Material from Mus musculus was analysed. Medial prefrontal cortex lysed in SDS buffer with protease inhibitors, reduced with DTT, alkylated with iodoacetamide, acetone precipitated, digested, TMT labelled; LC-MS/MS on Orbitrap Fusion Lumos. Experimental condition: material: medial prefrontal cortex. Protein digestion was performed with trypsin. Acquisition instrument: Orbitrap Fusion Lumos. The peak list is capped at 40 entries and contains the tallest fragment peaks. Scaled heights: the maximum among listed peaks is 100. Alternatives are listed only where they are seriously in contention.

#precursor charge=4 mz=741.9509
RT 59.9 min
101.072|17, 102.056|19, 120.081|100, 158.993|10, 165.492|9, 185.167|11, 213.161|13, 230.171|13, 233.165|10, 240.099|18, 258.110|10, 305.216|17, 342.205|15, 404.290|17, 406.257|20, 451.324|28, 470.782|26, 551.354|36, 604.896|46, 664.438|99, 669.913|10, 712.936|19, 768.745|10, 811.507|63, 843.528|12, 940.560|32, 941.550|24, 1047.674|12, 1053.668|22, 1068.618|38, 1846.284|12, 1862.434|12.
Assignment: (tmtpro)-VFLFEQIVIFSEPLDK(tmtpro)K(tmtpro) (prob. 99%)
PTMs: a TMTpro tag on the N-terminus, a TMTpro tag on K16 and a TMTpro tag on K17
Chemical formula: C124[13C]21H229N23[15N]6O35
Precursor error: +6.3 ppm
Matched intensity: 73%
Source protein: Triple functional domain protein (Trio, Q0KL02)
Residues: 2188-2204
Species: Mus musculus
Observed mass: 2963.774 Da
Fragment assignments: 451.324: y1, 604.896: y5++, 712.936: y7++, 404.290: b1, 551.354: b2, 664.438: b3, 811.507: b4, 940.560: b5, 1068.618: b6, 185.167: internal-IV-CO, 213.161: internal-IV, 240.099: internal-EQ-H2O, 258.110: internal-EQ, 101.072: Q immonium, 102.056: E immonium, 120.081: F immonium, 305.216: whole tag